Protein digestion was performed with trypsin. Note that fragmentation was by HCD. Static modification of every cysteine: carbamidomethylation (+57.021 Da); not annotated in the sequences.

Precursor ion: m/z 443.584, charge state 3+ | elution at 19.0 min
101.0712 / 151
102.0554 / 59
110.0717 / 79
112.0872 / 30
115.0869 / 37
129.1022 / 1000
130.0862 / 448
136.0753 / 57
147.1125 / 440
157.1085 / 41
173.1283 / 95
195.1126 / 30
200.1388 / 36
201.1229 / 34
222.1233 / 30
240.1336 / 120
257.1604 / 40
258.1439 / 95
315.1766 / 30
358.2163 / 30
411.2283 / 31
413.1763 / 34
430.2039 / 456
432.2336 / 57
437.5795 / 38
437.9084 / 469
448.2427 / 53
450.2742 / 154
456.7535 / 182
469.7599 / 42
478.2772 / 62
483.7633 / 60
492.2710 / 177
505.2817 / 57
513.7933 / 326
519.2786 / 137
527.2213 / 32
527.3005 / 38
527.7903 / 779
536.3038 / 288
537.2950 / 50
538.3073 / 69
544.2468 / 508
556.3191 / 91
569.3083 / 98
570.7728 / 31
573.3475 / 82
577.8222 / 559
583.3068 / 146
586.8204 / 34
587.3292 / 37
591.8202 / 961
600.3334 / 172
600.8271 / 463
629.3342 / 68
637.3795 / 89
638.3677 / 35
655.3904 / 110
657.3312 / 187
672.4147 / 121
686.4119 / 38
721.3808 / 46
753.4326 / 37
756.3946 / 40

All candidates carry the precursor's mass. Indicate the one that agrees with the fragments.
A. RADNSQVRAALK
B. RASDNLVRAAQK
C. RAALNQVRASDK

B, peptide RASDNLVRAAQK.

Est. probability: 0.99
Annotation: 129.1022 y1-H2O, 591.8202 b11++, 527.7903 b10++, 577.8222 y11-H2O++, 544.2468 b5, 437.9084 precursor-NH3+++, 430.2039 b4, 130.0862 y1-NH3, 147.1125 y1, 657.3312 b6, 456.7535 b8++, 492.2710 b9++, 450.2742 y8++, 101.0712 imm Q, 583.3068 b11-NH3++, 519.2786 b10-NH3++, 672.4147 y6, 655.3904 y6-NH3, 258.1439 y2-NH3, 556.3191 y5-NH3, 573.3475 y5, 629.3342 a6, 483.7633 b9-NH3++, 448.2427 b8-NH3++, 756.3946 b7, 257.1604 y2-H2O, 437.5795 precursor-H2O+++, 413.1763 b4-NH3, 586.8204 y11++, 527.2213 b5-NH3, 112.0872 imm R-NH3, 315.1766 b3